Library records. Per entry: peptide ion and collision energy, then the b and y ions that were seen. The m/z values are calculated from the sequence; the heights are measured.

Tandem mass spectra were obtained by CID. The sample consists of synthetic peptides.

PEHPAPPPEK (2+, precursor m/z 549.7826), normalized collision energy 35
mz:227.103; rel:3; label:b2
mz:284.160; rel:1; label:y5++
mz:315.156; rel:2; label:b6++
mz:363.682; rel:1; label:b7++
mz:364.162; rel:37; label:b3
mz:368.205; rel:8; label:y7++
mz:373.208; rel:4; label:y3
mz:412.208; rel:1; label:b8++
mz:436.735; rel:60; label:y8++
mz:461.214; rel:5; label:b4
mz:476.730; rel:3; label:b9++
mz:501.256; rel:11; label:y9++
mz:532.251; rel:35; label:b5
mz:567.314; rel:40; label:y5
mz:629.304; rel:3; label:b6
mz:638.351; rel:6; label:y6
mz:726.357; rel:5; label:b7
mz:735.404; rel:100; label:y7
mz:872.462; rel:8; label:y8
mz:952.452; rel:7; label:b9
mz:1001.505; rel:1; label:y9

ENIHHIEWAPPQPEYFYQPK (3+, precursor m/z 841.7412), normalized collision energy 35
mz:244.093; rel:1; label:b2
mz:244.166; rel:1; label:y2
mz:268.147; rel:1; label:y4++
mz:316.151; rel:1; label:b5++
mz:357.177; rel:1; label:b3
mz:372.224; rel:1; label:y3
mz:372.693; rel:1; label:b6++
mz:423.213; rel:1; label:y6++
mz:487.735; rel:1; label:y7++
mz:494.236; rel:1; label:b4
mz:530.254; rel:2; label:b8++
mz:535.287; rel:1; label:y4
mz:536.261; rel:5; label:y8++
mz:565.773; rel:5; label:b9++
mz:600.290; rel:1; label:y9++
mz:614.299; rel:7; label:b10++
mz:631.295; rel:1; label:b5
mz:648.817; rel:2; label:y10++
mz:662.825; rel:1; label:b11++
mz:682.356; rel:1; label:y5
mz:697.343; rel:100; label:y11++
mz:726.855; rel:15; label:b12++
mz:732.862; rel:5; label:y12++
mz:744.379; rel:1; label:b6
mz:775.381; rel:1; label:b13++
mz:845.419; rel:1; label:y6
mz:873.421; rel:2; label:b7
mz:921.434; rel:1; label:b15++
mz:946.965; rel:1; label:y15++
mz:974.462; rel:1; label:y7
mz:994.968; rel:1; label:b16++
mz:1059.501; rel:3; label:b8
mz:1071.515; rel:10; label:y8
mz:1084.023; rel:1; label:y17++
mz:1130.538; rel:33; label:b9
mz:1197.587; rel:1; label:y19++
mz:1199.573; rel:1; label:y9
mz:1227.591; rel:1; label:b10
mz:1296.626; rel:4; label:y10
mz:1324.643; rel:1; label:b11
mz:1393.679; rel:3; label:y11
mz:1452.702; rel:1; label:b12
mz:1464.716; rel:1; label:y12

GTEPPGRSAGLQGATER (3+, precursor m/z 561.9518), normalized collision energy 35
mz:159.076; rel:1; label:b2
mz:175.119; rel:1; label:y1
mz:203.108; rel:1; label:y3++
mz:267.138; rel:1; label:y5++
mz:288.119; rel:2; label:b3
mz:304.162; rel:2; label:y2
mz:331.167; rel:4; label:y6++
mz:348.177; rel:1; label:b7++
mz:385.172; rel:1; label:b4
mz:387.709; rel:2; label:y7++
mz:405.209; rel:5; label:y3
mz:416.220; rel:4; label:y8++
mz:427.212; rel:4; label:b9++
mz:451.738; rel:1; label:y9++
mz:455.723; rel:2; label:b10++
mz:476.246; rel:6; label:y4
mz:482.225; rel:3; label:b5
mz:495.254; rel:2; label:y10++
mz:512.265; rel:15; label:b11++
mz:533.268; rel:24; label:y5
mz:539.246; rel:4; label:b6
mz:576.294; rel:10; label:b12++
mz:601.815; rel:2; label:y12++
mz:604.805; rel:3; label:b13++
mz:640.323; rel:6; label:b14++
mz:650.342; rel:12; label:y13++
mz:661.326; rel:10; label:y6
mz:690.847; rel:2; label:b15++
mz:695.347; rel:2; label:b7
mz:698.868; rel:100; label:y14++
mz:755.368; rel:2; label:b16++
mz:763.390; rel:15; label:y15++
mz:774.410; rel:1; label:y7
mz:782.379; rel:1; label:b8
mz:831.432; rel:3; label:y8
mz:853.416; rel:1; label:b9
mz:902.469; rel:1; label:y9
mz:910.438; rel:1; label:b10
mz:989.501; rel:1; label:y10
mz:1023.522; rel:2; label:b11
mz:1151.580; rel:1; label:b12

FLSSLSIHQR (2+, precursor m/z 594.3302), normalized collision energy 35
mz:175.119; rel:2; label:y1
mz:261.160; rel:14; label:b2
mz:303.178; rel:22; label:y2
mz:320.680; rel:3; label:y5++
mz:348.192; rel:5; label:b3
mz:377.222; rel:5; label:y6++
mz:420.738; rel:10; label:y7++
mz:435.224; rel:5; label:b4
mz:440.236; rel:53; label:y3
mz:443.245; rel:6; label:b8++
mz:464.254; rel:100; label:y8++
mz:507.274; rel:9; label:b9++
mz:520.796; rel:21; label:y9++
mz:548.308; rel:11; label:b5
mz:553.320; rel:25; label:y4
mz:635.340; rel:3; label:b6
mz:640.353; rel:87; label:y5
mz:748.424; rel:6; label:b7
mz:753.437; rel:27; label:y6
mz:840.469; rel:27; label:y7
mz:885.483; rel:24; label:b8
mz:927.501; rel:90; label:y8
mz:1013.541; rel:8; label:b9
mz:1040.585; rel:2; label:y9

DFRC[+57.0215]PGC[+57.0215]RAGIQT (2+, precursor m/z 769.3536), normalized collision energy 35
mz:248.124; rel:1; label:y2
mz:263.103; rel:1; label:b2
mz:323.188; rel:1; label:y6++
mz:361.208; rel:1; label:y3
mz:367.158; rel:1; label:b6++
mz:403.203; rel:1; label:y7++
mz:418.230; rel:1; label:y4
mz:419.204; rel:2; label:b3
mz:447.173; rel:1; label:b7++
mz:480.240; rel:1; label:y9++
mz:489.267; rel:1; label:y5
mz:525.224; rel:1; label:b8++
mz:560.742; rel:1; label:b9++
mz:579.234; rel:2; label:b4
mz:589.253; rel:1; label:b10++
mz:638.306; rel:3; label:y11++
mz:645.368; rel:1; label:y6
mz:645.795; rel:1; label:b11++
mz:676.287; rel:1; label:b5
mz:709.824; rel:5; label:b12++
mz:711.840; rel:100; label:y12++
mz:733.309; rel:1; label:b6
mz:805.398; rel:1; label:y7
mz:862.420; rel:1; label:y8
mz:893.339; rel:1; label:b7
mz:959.473; rel:9; label:y9
mz:1049.440; rel:1; label:b8
mz:1119.503; rel:4; label:y10
mz:1120.478; rel:1; label:b9
mz:1275.604; rel:1; label:y11
mz:1290.583; rel:1; label:b11
mz:1422.673; rel:1; label:y12

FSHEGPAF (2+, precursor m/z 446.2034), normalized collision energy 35
mz:166.086; rel:52; label:y1
mz:235.108; rel:2; label:b2
mz:237.123; rel:4; label:y2
mz:328.145; rel:1; label:b6++
mz:329.153; rel:1; label:y6++
mz:334.176; rel:6; label:y3
mz:363.664; rel:16; label:b7++
mz:372.167; rel:10; label:b3
mz:391.198; rel:9; label:y4
mz:501.209; rel:9; label:b4
mz:520.240; rel:4; label:y5
mz:558.231; rel:7; label:b5
mz:655.283; rel:7; label:b6
mz:657.299; rel:3; label:y6
mz:726.321; rel:100; label:b7
mz:744.331; rel:4; label:y7

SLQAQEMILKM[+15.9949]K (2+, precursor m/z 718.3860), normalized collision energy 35
mz:201.123; rel:1; label:b2
mz:294.148; rel:62; label:y2
mz:329.182; rel:26; label:b3
mz:390.230; rel:11; label:y6++
mz:400.219; rel:19; label:b4
mz:422.243; rel:59; label:y3
mz:454.751; rel:2; label:y7++
mz:518.780; rel:6; label:y8++
mz:528.278; rel:13; label:b5
mz:535.327; rel:90; label:y4
mz:554.299; rel:33; label:y9++
mz:618.328; rel:100; label:y10++
mz:645.333; rel:4; label:b11++
mz:648.411; rel:33; label:y5
mz:657.320; rel:23; label:b6
mz:674.870; rel:16; label:y11++
mz:779.452; rel:50; label:y6
mz:788.361; rel:27; label:b7
mz:901.445; rel:36; label:b8
mz:908.494; rel:65; label:y7
mz:1014.529; rel:39; label:b9
mz:1036.553; rel:46; label:y8
mz:1107.590; rel:90; label:y9
mz:1142.624; rel:8; label:b10
mz:1235.649; rel:15; label:y10
mz:1289.659; rel:17; label:b11

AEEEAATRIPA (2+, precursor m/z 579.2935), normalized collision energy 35
mz:187.108; rel:33; label:y2
mz:201.087; rel:1; label:b2
mz:300.192; rel:5; label:y3
mz:330.130; rel:1; label:b3
mz:350.211; rel:1; label:y7++
mz:429.701; rel:10; label:b8++
mz:456.293; rel:3; label:y4
mz:459.172; rel:1; label:b4
mz:479.254; rel:1; label:y9++
mz:486.243; rel:8; label:b9++
mz:530.209; rel:2; label:b5
mz:534.770; rel:7; label:b10++
mz:543.775; rel:1; label:y10++
mz:557.341; rel:5; label:y5
mz:601.246; rel:2; label:b6
mz:628.378; rel:3; label:y6
mz:699.415; rel:1; label:y7
mz:702.294; rel:2; label:b7
mz:828.457; rel:1; label:y8
mz:858.395; rel:10; label:b8
mz:957.500; rel:1; label:y9
mz:971.479; rel:100; label:b9
mz:1068.532; rel:1; label:b10

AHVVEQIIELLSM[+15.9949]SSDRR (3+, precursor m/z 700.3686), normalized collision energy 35
mz:209.103; rel:6; label:b2
mz:223.627; rel:1; label:y3++
mz:268.645; rel:1; label:b5++
mz:308.172; rel:9; label:b3
mz:331.220; rel:3; label:y2
mz:384.177; rel:1; label:y6++
mz:389.216; rel:1; label:b7++
mz:407.240; rel:1; label:b4
mz:446.247; rel:1; label:y3
mz:484.235; rel:1; label:y8++
mz:510.280; rel:1; label:b9++
mz:533.279; rel:1; label:y4
mz:536.283; rel:2; label:b5
mz:540.777; rel:1; label:y9++
mz:605.298; rel:1; label:y10++
mz:620.311; rel:1; label:y5
mz:623.364; rel:1; label:b11++
mz:661.840; rel:1; label:y11++
mz:664.341; rel:1; label:b6
mz:718.382; rel:1; label:y12++
mz:740.397; rel:1; label:b13++
mz:767.346; rel:1; label:y6
mz:777.425; rel:1; label:b7
mz:782.412; rel:4; label:y13++
mz:783.913; rel:1; label:b14++
mz:827.429; rel:1; label:b15++
mz:846.933; rel:12; label:y14++
mz:854.378; rel:1; label:y7
mz:884.943; rel:1; label:b16++
mz:890.509; rel:1; label:b8
mz:896.467; rel:67; label:y15++
mz:946.001; rel:100; label:y16++
mz:962.993; rel:1; label:b17++
mz:967.463; rel:1; label:y8
mz:1014.531; rel:1; label:y17++
mz:1019.552; rel:1; label:b9
mz:1080.547; rel:1; label:y9
mz:1132.636; rel:1; label:b10
mz:1209.589; rel:1; label:y10
mz:1245.720; rel:1; label:b11
mz:1332.752; rel:1; label:b12
mz:1768.879; rel:1; label:b16